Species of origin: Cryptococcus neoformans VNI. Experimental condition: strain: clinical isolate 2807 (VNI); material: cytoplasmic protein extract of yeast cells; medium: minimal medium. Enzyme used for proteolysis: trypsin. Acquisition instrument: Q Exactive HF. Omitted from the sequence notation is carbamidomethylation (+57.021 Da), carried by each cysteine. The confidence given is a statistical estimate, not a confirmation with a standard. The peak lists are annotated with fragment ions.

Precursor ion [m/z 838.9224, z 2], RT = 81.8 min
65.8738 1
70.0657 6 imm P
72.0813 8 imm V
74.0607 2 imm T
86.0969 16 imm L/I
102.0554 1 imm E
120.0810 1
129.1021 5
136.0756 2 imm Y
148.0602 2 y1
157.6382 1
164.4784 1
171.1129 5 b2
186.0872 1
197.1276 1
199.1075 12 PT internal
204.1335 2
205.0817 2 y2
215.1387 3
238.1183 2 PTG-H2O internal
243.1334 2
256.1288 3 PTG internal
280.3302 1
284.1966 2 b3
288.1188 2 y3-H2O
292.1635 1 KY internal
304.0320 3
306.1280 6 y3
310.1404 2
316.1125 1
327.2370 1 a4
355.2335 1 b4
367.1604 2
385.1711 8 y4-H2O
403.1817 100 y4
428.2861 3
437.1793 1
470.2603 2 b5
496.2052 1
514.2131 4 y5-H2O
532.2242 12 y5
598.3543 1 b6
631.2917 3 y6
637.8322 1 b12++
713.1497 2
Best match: LGLADKYEGVVEPTGE
Posterior probability: 99%
Chemical formula: C74H117N17O27
Calculated monoisotopic mass: 1675.8305 Da
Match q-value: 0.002
Source protein: Large subunit ribosomal protein L5e (CNAG_02928, J9VMD3)
Organism: Cryptococcus neoformans
Termini: one end was not made by the enzyme
Order not shown by the fragments: L1-G2, Y7-V10